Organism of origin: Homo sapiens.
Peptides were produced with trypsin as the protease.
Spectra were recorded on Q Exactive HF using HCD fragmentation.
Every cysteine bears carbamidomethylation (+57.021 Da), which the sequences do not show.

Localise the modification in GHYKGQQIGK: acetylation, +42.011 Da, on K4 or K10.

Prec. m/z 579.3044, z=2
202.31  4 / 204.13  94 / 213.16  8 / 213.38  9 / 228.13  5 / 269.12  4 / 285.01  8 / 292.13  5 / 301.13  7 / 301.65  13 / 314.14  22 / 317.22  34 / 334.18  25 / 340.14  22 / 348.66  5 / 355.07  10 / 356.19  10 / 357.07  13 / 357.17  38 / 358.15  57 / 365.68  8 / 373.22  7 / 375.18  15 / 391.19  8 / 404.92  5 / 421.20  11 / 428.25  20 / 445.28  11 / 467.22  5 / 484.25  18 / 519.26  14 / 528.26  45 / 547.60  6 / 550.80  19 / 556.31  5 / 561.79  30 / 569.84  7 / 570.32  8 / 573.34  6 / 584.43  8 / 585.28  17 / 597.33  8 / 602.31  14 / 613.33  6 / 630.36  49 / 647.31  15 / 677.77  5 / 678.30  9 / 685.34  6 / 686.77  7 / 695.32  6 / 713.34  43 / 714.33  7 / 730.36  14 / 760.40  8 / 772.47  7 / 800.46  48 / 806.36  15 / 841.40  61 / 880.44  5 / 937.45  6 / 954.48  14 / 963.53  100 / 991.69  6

Answer: K4 (GHYK(ac)GQQIGK). There is a fit between y2 at 204.13, y6 at 630.36 and b7 at 841.40 and K4, and none between y2 at 204.13, y6 at 630.36 and b7 at 841.40 and K10.

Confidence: 0.90
Peak annotations:
- y2, 204.13
- K(ac)G internal, 228.13
- HY internal, 301.13
- GQQ internal, 314.14
- y3, 317.22
- YK(ac) internal, 334.18
- b3-H2O, 340.14
- b6-NH3²⁺, 348.66
- K(ac)GQ internal, 356.19
- b6²⁺, 357.17
- b3, 358.15
- YK(ac)G internal, 391.19
- b7²⁺, 421.20
- y4-NH3, 428.25
- y4, 445.28
- K(ac)GQQ internal, 484.25
- b4, 528.26
- y9²⁺, 550.80
- y5-NH3, 556.31
- y5, 573.34
- b5, 585.28
- y6-NH3, 613.33
- y6, 630.36
- a6, 685.34
- b6-H2O, 695.32
- b6, 713.34
- y7, 800.46
- b7, 841.40
- b8-NH3, 937.45
- b8, 954.48
- y8, 963.53